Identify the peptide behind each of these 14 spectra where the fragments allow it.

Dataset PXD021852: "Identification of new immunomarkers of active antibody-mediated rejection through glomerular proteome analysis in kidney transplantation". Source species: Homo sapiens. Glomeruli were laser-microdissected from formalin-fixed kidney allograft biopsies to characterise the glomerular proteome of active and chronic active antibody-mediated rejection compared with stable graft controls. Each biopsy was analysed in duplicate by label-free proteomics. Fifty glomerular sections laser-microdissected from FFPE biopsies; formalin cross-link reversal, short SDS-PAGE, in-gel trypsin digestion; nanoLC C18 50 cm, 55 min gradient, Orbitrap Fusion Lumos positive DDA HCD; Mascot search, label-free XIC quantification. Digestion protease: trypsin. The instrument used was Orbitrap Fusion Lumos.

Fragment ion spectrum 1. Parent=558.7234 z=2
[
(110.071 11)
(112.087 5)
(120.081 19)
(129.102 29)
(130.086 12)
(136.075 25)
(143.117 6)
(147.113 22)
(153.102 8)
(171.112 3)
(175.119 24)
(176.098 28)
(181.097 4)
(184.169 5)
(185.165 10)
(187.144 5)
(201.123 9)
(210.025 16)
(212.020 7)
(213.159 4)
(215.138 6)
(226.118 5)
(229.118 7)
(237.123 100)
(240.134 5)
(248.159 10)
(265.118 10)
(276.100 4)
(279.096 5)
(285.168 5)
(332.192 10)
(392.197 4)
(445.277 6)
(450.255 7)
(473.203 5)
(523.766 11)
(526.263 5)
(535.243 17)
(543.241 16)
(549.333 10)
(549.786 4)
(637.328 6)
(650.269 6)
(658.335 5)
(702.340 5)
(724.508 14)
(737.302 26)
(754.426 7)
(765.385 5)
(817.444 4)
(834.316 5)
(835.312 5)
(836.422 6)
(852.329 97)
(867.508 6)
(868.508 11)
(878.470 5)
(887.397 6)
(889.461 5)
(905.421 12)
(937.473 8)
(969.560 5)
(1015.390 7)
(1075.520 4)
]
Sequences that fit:
- TYDSDC(+71.04)WR [0.75]
- something else [0.25]
Fragment assignments: 175.119 -> y1, 535.243 -> y3, 650.269 -> y4, 737.302 -> y5, 852.329 -> y6, 1015.390 -> y7, 265.118 -> b2, 834.316 -> y6-H2O, 237.123 -> a2, 279.096 -> internal-YD, 112.087 -> imm. R-NH3, 136.075 -> imm. Y, 835.312 -> y6-H2O iso1

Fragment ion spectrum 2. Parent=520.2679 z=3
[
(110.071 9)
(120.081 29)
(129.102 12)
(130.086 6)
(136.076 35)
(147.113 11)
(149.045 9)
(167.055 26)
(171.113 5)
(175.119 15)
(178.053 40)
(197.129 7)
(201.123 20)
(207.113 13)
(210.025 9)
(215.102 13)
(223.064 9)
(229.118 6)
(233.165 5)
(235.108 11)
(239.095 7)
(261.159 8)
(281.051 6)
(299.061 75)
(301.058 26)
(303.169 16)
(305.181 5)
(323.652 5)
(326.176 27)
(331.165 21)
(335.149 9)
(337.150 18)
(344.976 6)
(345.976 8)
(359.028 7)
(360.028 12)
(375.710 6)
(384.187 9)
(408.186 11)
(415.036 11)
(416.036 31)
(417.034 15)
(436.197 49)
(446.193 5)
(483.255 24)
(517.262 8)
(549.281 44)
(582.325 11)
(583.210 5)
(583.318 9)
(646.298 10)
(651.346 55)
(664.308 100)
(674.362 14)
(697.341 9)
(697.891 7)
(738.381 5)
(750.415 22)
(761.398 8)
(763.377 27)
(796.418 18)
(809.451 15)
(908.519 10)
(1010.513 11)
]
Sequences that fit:
- VPTANVS(+27.99)VVDLTC(+57.02)R [0.85]
- something else [0.15]
Elemental formula: C65H111N19O23S | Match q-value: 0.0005 | From protein: Glyceraldehyde-3-phosphate dehydrogenase (GAPDH, P04406) | Taxon: Homo sapiens
Fragment assignments: 175.119 -> y1, 335.149 -> y2, 436.197 -> y3, 549.281 -> y4, 664.308 -> y5, 763.377 -> y6, 197.129 -> b2, 483.255 -> b5, 582.325 -> b6, 796.418 -> b8, 1010.513 -> b10, 646.298 -> y5-H2O, 323.652 -> y5-H2O++, 384.187 -> internal-PTAN

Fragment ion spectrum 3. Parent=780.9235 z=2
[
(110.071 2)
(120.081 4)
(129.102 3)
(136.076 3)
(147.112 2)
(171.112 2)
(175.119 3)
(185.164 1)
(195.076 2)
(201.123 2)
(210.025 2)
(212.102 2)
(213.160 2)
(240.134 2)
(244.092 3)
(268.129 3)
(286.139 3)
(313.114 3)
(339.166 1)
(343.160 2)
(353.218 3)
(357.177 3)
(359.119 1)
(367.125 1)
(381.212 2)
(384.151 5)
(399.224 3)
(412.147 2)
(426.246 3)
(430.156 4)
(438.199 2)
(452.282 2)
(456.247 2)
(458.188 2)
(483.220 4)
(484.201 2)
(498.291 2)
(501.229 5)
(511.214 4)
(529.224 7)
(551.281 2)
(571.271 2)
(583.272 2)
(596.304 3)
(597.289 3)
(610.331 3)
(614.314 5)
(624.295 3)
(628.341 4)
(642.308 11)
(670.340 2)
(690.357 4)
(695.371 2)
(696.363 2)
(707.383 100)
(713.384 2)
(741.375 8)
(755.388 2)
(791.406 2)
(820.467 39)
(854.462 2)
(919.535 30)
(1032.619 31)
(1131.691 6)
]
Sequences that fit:
- AGDS(+27.99)AVLVLPPSPGPR [0.85]
- something else [0.15]
Elemental formula: C69H113N19O22 | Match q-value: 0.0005 | From protein: PDZ and LIM domain protein 2 (PDLIM2, Q96JY6) | Taxon: Homo sapiens
Fragment assignments: 175.119 -> y1, 426.246 -> y4, 610.331 -> y6, 707.383 -> y7, 820.467 -> y8, 919.535 -> y9, 1032.619 -> y10, 1131.691 -> y11, 244.092 -> b3, 359.119 -> b4, 430.156 -> b5, 529.224 -> b6, 642.308 -> b7, 741.375 -> b8, 854.462 -> b9, 690.357 -> y7-NH3, 412.147 -> b5-H2O, 511.214 -> b6-H2O, 624.295 -> b7-H2O, 501.229 -> a6, 614.314 -> a7, 713.384 -> a8, 171.112 -> internal-AV, 185.164 -> internal-VL-CO, 213.160 -> internal-VL, 268.129 -> internal-S(+27.99)AV-H2O, 286.139 -> internal-S(+27.99)AV, 339.166 -> internal-PSPG, 399.224 -> internal-S(+27.99)AVL

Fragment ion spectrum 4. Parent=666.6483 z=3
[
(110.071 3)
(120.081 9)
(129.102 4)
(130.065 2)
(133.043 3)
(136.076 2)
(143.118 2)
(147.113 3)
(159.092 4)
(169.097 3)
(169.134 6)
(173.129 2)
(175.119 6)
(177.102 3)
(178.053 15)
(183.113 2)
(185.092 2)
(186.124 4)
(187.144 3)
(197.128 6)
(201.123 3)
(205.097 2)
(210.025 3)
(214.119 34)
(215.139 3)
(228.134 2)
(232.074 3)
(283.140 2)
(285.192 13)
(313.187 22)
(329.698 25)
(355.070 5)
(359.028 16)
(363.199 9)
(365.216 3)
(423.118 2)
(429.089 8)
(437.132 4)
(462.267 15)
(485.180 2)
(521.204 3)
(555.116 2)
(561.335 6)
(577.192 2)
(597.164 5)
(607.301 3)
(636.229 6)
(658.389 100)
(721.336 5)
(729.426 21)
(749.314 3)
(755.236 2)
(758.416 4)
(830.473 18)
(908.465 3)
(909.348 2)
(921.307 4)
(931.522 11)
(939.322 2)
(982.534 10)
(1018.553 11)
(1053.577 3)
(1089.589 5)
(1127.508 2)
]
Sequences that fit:
- GGVVC(+47.98)GDLC(+57.02)ASTTAPVVSTR [0.85]
- something else [0.15]
Elemental formula: C79H136N24O32S2 | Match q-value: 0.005 | From protein: Keratin, type II cuticular Hb6 (KRT86, O43790) | Taxon: Homo sapiens
Fragment assignments: 175.119 -> y1, 363.199 -> y3, 462.267 -> y4, 561.335 -> y5, 658.389 -> y6, 329.698 -> y6++, 729.426 -> y7, 365.216 -> y7++, 830.473 -> y8, 931.522 -> y9, 1018.553 -> y10, 1089.589 -> y11, 214.119 -> b3, 313.187 -> b4, 521.204 -> b6, 636.229 -> b7, 749.314 -> b8, 909.348 -> b9, 186.124 -> a3, 285.192 -> a4, 169.097 -> internal-AP, 169.134 -> internal-PV-CO, 197.128 -> internal-PV, 232.074 -> internal-C(+57.02)A, 423.118 -> internal-VC(+47.98)GD, 437.132 -> internal-C(+47.98)GDL, 133.043 -> imm. C(cam)

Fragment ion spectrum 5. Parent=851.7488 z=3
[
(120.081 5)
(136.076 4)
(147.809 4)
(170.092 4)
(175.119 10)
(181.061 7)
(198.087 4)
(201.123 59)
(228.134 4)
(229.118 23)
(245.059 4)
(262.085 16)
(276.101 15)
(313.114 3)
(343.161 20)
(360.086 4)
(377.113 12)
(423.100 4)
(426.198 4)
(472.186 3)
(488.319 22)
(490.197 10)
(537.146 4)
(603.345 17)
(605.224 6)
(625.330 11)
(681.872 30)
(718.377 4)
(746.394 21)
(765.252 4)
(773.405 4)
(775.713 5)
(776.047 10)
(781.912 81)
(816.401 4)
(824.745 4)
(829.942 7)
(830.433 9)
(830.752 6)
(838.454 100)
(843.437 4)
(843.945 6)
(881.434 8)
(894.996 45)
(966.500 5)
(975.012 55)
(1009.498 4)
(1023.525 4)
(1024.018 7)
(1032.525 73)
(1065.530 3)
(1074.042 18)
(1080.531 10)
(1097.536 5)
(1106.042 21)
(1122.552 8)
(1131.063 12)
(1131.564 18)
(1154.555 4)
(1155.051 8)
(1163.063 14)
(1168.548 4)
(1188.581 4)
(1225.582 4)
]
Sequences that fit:
- DLNMDC(+57.02)IIAEIK(+57.02)AQYDDIVTR [0.30]
- something else [0.70]
Fragment assignments: 175.119 -> y1, 488.319 -> y4, 603.345 -> y5, 718.377 -> y6, 881.434 -> y7, 1009.498 -> y8, 1080.531 -> y9, 1106.042 -> y18++, 1163.063 -> y19++, 775.713 -> y19+++, 229.118 -> b2, 343.161 -> b3, 1097.536 -> y18-NH3++, 1154.555 -> y19-NH3++, 201.123 -> a2, 136.076 -> imm. Y, 776.047 -> y19+++ iso1, 1155.051 -> y19-NH3++ iso1

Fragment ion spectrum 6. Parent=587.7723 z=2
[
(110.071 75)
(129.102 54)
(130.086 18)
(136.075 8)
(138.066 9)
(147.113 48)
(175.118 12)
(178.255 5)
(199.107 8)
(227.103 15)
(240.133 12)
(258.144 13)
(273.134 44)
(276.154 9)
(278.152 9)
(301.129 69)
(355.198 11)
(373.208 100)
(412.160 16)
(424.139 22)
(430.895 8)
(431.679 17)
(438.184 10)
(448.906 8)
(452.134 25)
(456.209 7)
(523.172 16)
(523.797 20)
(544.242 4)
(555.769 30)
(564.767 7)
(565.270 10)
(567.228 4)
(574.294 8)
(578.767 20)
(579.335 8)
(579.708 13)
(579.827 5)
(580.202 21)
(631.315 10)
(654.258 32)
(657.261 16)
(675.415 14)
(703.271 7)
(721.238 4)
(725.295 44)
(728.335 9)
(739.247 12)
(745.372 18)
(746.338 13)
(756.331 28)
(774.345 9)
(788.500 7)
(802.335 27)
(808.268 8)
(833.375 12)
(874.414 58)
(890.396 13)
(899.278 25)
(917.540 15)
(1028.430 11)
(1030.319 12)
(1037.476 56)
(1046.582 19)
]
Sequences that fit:
- HYEGS(+27.99)TVPEK [0.55]
- HYEGST(+27.99)VPEK [0.30]
From protein: Haptoglobin (HP, P00738) | Taxon: Homo sapiens
Fragment assignments (top candidate): 147.113 -> y1, 276.154 -> y2, 373.208 -> y3, 745.372 -> y7, 874.414 -> y8, 1037.476 -> y9, 301.129 -> b2, 703.271 -> b6, 802.335 -> b7, 1028.430 -> b9, 129.102 -> y1-H2O, 130.086 -> y1-NH3, 258.144 -> y2-H2O, 355.198 -> y3-H2O, 412.160 -> b3-H2O, 273.134 -> a2, 774.345 -> a7, 578.767 -> precursor-H2O++, 199.107 -> internal-PE-CO, 227.103 -> internal-PE, 110.071 -> imm. H, 136.075 -> imm. Y

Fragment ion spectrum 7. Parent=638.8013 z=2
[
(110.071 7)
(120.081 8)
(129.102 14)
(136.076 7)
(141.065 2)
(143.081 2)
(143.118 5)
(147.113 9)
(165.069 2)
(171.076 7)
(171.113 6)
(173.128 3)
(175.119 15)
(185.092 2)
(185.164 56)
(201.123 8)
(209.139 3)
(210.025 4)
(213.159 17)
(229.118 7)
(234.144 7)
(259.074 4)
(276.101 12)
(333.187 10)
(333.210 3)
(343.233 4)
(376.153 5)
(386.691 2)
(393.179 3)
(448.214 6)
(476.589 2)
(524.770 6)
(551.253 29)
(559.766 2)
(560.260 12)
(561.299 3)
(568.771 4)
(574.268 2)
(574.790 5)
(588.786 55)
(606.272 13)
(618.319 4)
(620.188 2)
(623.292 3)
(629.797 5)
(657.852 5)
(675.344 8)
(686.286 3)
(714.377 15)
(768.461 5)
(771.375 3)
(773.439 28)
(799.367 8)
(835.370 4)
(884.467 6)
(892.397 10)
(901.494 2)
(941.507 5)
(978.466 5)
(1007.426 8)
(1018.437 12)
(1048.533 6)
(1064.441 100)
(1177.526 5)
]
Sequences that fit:
- VIGS(+27.99)GC(+57.02)NLDSAR [0.90]
Elemental formula: C50H85N17O20S | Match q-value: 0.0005
Fragment assignments: 175.119 -> y1, 333.187 -> y3, 448.214 -> y4, 561.299 -> y5, 675.344 -> y6, 835.370 -> y7, 892.397 -> y8, 1007.426 -> y9, 1064.441 -> y10, 1177.526 -> y11, 213.159 -> b2, 185.164 -> a2, 629.797 -> precursor-H2O++

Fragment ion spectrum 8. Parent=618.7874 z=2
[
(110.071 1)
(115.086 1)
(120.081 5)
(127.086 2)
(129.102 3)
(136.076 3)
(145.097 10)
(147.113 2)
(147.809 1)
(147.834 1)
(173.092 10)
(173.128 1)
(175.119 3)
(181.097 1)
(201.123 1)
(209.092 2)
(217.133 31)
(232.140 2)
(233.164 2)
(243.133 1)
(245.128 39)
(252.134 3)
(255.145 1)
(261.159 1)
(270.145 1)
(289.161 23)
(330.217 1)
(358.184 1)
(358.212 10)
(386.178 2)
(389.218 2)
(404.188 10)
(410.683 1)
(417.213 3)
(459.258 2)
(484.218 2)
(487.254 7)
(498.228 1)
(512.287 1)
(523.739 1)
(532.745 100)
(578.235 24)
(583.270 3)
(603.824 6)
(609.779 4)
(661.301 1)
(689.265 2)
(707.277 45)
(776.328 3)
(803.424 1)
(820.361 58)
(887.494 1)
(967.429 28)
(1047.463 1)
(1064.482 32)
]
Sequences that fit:
- ATPFIEC(+57.02)S(+27.99)GAR [0.85]
- something else [0.15]
Elemental formula: C52H81N15O18S | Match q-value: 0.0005 | From protein: Collagen alpha-6(IV) chain (COL4A6, Q14031) | Taxon: Homo sapiens
Fragment assignments: 175.119 -> y1, 578.235 -> y5, 707.277 -> y6, 820.361 -> y7, 410.683 -> y7++, 967.429 -> y8, 484.218 -> y8++, 1064.482 -> y9, 532.745 -> y9++, 583.270 -> y10++, 173.092 -> b2, 270.145 -> b3, 417.213 -> b4, 689.265 -> y6-H2O, 1047.463 -> y9-NH3, 523.739 -> y9-H2O++, 252.134 -> b3-H2O, 512.287 -> b5-H2O, 145.097 -> a2, 389.218 -> a4, 609.779 -> precursor-H2O++, 217.133 -> internal-PF-CO, 233.164 -> internal-FI-CO, 243.133 -> internal-IE, 245.128 -> internal-PF, 261.159 -> internal-FI, 358.212 -> internal-PFI, 459.258 -> internal-TPFI, 487.254 -> internal-PFIE, 120.081 -> imm. F

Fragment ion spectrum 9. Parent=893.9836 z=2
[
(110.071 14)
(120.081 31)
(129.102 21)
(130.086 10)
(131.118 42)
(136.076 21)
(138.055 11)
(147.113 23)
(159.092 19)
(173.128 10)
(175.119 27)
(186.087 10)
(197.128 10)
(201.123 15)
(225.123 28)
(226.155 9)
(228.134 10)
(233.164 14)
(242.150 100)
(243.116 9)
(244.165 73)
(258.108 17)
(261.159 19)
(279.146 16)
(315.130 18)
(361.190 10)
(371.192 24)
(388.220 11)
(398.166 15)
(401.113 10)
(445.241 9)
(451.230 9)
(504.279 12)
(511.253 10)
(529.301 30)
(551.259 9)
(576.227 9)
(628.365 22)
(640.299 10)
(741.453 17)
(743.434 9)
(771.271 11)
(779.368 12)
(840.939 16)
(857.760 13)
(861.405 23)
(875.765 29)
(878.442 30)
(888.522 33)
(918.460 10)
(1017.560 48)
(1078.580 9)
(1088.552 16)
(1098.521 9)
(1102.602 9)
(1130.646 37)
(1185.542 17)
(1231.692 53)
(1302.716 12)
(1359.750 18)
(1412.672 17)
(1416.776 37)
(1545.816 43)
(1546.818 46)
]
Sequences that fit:
- LQEGQTLEFLVAS(+27.99)VPK [0.85]
- something else [0.15]
Elemental formula: C81H131N19O26 | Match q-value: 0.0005 | From protein: Laminin subunit beta-2 (LAMB2, P55268) | Taxon: Homo sapiens
Fragment assignments: 147.113 -> y1, 244.165 -> y2, 529.301 -> y5, 628.365 -> y6, 741.453 -> y7, 888.522 -> y8, 1017.560 -> y9, 1130.646 -> y10, 1231.692 -> y11, 1359.750 -> y12, 1416.776 -> y13, 1545.816 -> y14, 242.150 -> b2, 371.192 -> b3, 129.102 -> y1-H2O, 130.086 -> y1-NH3, 226.155 -> y2-H2O, 225.123 -> b2-NH3, 640.299 -> b6-NH3, 186.087 -> internal-GQ, 197.128 -> internal-VP, 233.164 -> internal-FL-CO, 258.108 -> internal-QE, 261.159 -> internal-FL, 315.130 -> internal-QEG, 120.081 -> imm. F, 1546.818 -> y14 iso1

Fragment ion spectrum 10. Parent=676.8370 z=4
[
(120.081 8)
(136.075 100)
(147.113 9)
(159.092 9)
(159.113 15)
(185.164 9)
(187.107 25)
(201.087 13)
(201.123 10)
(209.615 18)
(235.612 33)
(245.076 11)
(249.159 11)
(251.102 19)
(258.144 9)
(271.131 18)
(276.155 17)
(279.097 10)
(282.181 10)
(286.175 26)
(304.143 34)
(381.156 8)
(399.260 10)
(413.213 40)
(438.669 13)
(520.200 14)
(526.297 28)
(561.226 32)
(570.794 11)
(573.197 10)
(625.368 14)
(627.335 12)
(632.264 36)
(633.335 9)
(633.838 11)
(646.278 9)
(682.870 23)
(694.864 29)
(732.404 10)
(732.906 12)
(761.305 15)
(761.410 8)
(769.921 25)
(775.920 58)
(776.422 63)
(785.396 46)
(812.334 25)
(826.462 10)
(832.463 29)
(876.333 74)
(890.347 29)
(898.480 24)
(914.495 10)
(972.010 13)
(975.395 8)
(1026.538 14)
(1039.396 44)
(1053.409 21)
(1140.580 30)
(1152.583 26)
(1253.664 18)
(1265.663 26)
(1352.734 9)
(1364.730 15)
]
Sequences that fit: unknown

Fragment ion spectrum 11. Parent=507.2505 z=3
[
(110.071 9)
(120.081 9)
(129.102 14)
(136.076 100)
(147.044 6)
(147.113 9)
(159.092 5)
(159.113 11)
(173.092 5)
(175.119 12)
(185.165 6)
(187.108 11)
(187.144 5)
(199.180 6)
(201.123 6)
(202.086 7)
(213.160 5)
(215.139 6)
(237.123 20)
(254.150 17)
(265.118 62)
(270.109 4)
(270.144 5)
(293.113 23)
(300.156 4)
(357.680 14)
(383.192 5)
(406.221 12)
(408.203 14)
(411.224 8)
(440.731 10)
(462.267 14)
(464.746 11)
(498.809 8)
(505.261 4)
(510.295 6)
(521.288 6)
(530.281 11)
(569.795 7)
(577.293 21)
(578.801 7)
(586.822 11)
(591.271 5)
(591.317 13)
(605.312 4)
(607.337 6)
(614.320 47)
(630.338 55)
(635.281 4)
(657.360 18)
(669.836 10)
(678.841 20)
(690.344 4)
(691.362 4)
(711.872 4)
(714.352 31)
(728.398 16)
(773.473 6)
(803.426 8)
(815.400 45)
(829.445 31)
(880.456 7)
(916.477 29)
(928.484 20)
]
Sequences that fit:
- YEAS(+27.99)ILTHDSSIR [0.90]
Elemental formula: C65H102N18O24 | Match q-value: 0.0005 | From protein: Fibrinogen gamma chain (FGG, P02679) | Taxon: Homo sapiens
Fragment assignments: 175.119 -> y1, 462.267 -> y4, 577.293 -> y5, 714.352 -> y6, 357.680 -> y6++, 815.400 -> y7, 408.203 -> y7++, 928.484 -> y8, 464.746 -> y8++, 521.288 -> y9++, 578.801 -> y10++, 614.320 -> y11++, 678.841 -> y12++, 293.113 -> b2, 569.795 -> y10-H2O++, 605.312 -> y11-H2O++, 669.836 -> y12-H2O++, 265.118 -> a2, 187.144 -> internal-LT-CO, 201.123 -> internal-SI, 215.139 -> internal-LT, 300.156 -> internal-AS(+27.99)I, 110.071 -> imm. H, 136.076 -> imm. Y

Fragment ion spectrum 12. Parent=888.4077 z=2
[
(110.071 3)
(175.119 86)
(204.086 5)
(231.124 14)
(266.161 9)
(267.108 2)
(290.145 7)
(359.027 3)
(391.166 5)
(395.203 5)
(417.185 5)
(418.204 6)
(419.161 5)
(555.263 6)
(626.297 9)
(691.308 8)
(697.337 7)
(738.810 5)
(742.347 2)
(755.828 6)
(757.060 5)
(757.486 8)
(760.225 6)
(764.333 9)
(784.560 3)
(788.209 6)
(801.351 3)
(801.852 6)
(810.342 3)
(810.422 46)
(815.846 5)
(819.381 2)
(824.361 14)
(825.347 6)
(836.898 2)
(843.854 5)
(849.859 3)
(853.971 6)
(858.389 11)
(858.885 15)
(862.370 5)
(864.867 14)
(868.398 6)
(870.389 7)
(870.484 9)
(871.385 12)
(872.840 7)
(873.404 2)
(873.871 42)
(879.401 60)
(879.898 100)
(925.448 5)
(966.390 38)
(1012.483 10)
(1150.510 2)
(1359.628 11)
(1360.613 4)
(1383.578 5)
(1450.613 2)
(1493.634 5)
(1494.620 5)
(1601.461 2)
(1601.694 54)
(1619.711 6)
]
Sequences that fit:
- KHEAFESDLAAHQDR with a sodium ion in place of a proton (+21.982 Da); the site is not settled [0.90]
Fragment assignments: 175.119 -> y1, 290.145 -> y2, 418.204 -> y3, 555.263 -> y4, 626.297 -> y5, 697.337 -> y6, 810.422 -> y7, 925.448 -> y8, 1012.483 -> y9, 691.308 -> y12++, 755.828 -> y13++, 824.361 -> y14++, 266.161 -> b2, 395.203 -> b3, 764.333 -> b6, 966.390 -> b8, 1150.510 -> b10, 1601.694 -> b14, 801.351 -> b14++, 1493.634 -> y13-NH3, 815.846 -> y14-NH3++, 417.185 -> b7-H2O++, 879.401 -> precursor-H2O++, 879.898 -> precursor-NH3++, 267.108 -> internal-HE, 110.071 -> imm. H

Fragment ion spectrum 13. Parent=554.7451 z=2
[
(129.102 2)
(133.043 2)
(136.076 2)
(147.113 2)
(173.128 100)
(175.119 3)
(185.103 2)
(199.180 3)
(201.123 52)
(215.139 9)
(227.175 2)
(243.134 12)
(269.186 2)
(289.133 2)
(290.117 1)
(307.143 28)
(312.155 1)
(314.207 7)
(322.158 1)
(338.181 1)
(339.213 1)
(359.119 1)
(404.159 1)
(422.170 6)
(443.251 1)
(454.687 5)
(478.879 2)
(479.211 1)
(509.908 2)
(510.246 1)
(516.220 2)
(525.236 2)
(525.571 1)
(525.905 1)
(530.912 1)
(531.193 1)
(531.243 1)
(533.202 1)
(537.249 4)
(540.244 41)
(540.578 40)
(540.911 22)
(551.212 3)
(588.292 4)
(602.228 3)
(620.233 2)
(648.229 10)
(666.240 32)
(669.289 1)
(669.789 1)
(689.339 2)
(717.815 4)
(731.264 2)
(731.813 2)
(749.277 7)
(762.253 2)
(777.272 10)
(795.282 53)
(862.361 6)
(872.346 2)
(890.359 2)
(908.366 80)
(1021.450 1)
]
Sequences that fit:
- SLLEN(+0.98)EDC(+57.02)K [0.99]
Elemental formula: C44H73N11O20S | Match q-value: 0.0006 | From protein: Keratin, type I cuticular Ha2 (KRT32, Q14532) | Taxon: Homo sapiens
Fragment assignments: 147.113 -> y1, 307.143 -> y2, 422.170 -> y3, 551.212 -> y4, 666.240 -> y5, 795.282 -> y6, 908.366 -> y7, 454.687 -> y7++, 1021.450 -> y8, 201.123 -> b2, 314.207 -> b3, 443.251 -> b4, 129.102 -> y1-H2O, 289.133 -> y2-H2O, 290.117 -> y2-NH3, 404.159 -> y3-H2O, 533.202 -> y4-H2O, 648.229 -> y5-H2O, 777.272 -> y6-H2O, 890.359 -> y7-H2O, 173.128 -> a2, 199.180 -> internal-LL-CO, 215.139 -> internal-LE-CO, 227.175 -> internal-LL, 243.134 -> internal-LE, 133.043 -> imm. C(cam)

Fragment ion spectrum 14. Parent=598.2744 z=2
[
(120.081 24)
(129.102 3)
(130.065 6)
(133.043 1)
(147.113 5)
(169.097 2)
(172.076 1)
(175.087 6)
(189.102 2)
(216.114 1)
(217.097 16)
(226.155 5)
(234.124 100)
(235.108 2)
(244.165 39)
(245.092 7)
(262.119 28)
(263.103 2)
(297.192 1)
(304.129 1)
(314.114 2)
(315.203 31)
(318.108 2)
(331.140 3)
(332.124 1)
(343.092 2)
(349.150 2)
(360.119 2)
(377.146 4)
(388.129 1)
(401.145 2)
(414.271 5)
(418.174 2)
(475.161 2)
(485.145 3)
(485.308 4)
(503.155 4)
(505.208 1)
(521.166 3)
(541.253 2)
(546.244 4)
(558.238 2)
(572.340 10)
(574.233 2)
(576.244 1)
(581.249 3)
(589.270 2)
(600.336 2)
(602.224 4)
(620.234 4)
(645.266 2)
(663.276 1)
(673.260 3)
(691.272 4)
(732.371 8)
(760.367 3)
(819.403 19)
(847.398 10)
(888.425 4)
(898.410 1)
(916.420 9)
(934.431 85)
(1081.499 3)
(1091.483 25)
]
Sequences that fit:
- NFSS(+27.99)C(+57.02)SAVAPK [0.45]
- NFSSC(+57.02)S(+27.99)AVAPK [0.30]
- NFS(+27.99)SC(+57.02)SAVAPK [0.10]
From protein: Keratin, type II cuticular Hb5 (KRT85, P78386) | Taxon: Homo sapiens
Fragment assignments (top candidate): 147.113 -> y1, 244.165 -> y2, 315.203 -> y3, 414.271 -> y4, 485.308 -> y5, 572.340 -> y6, 732.371 -> y7, 847.398 -> y8, 934.431 -> y9, 1081.499 -> y10, 541.253 -> y10++, 262.119 -> b2, 349.150 -> b3, 129.102 -> y1-H2O, 226.155 -> y2-H2O, 297.192 -> y3-H2O, 916.420 -> y9-H2O, 245.092 -> b2-NH3, 331.140 -> b3-H2O, 332.124 -> b3-NH3, 234.124 -> a2, 589.270 -> precursor-H2O++, 169.097 -> internal-AP, 217.097 -> internal-FS-H2O, 235.108 -> internal-FS, 418.174 -> internal-C(+57.02)SAV, 120.081 -> imm. F, 133.043 -> imm. C(cam)